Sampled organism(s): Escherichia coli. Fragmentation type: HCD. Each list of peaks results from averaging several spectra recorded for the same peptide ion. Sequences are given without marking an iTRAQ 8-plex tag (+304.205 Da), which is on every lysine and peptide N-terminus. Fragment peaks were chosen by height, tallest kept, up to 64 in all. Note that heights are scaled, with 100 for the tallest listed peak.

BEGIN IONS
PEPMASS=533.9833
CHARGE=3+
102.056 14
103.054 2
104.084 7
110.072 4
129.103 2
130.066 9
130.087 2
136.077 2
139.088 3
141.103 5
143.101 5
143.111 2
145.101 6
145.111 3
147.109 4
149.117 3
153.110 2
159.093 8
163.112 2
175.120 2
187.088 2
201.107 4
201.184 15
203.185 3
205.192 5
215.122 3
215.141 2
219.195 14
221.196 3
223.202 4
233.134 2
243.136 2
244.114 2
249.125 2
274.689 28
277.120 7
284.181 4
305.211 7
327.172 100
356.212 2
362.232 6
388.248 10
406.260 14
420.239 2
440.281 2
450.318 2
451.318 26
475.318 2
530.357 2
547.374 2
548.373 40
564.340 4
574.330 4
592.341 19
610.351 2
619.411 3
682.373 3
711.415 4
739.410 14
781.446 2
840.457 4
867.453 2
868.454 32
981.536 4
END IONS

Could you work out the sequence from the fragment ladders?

The 3+ precursor ion, m/z 533.9833, has neutral mass 1598.928 Da.

y series from the C-terminal end, starting value H2O + H+ (19.018):
y1 451.318: +432.300 = K(+304.21)
y2 548.373: +97.055 = P
y3 619.411: +71.038 = A
Interval from the last y ion to the full peptide (MH+): 980.52 = a stretch that the mass alone does not identify

Stepping through the b ions from the N-terminus, beginning from a proton (1.007):
b1 406.260: +405.253 = T with the terminal +304.21
b2 592.341: +186.081 = W
b3 739.410: +147.069 = F
b4 868.454: +129.044 = E
b5 981.536: +113.082 = L/I
Step from the last b ion to MH+ less water: 600.39 = a stretch that the mass alone does not identify

The matched sequence, TWFELAPK, has a theoretical mass of 1598.928 Da. The mass differences alone cannot distinguish L from I.

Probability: 0.99
Matched peaks: 102.06 -> imm. E, 159.09 -> imm. W, 215.14 -> internal EL-CO, 243.14 -> internal EL, 249.13 -> internal FE-CO, 274.69 -> y2++, 277.12 -> internal FE, 305.21 -> whole tag, 406.26 -> b1, 451.32 -> y1, 530.36 -> y2-H2O, 548.37 -> y2, 574.33 -> b2-H2O, 592.34 -> b2, 619.41 -> y3, 711.42 -> a3, 739.41 -> b3, 840.46 -> a4, 868.45 -> b4, 981.54 -> b5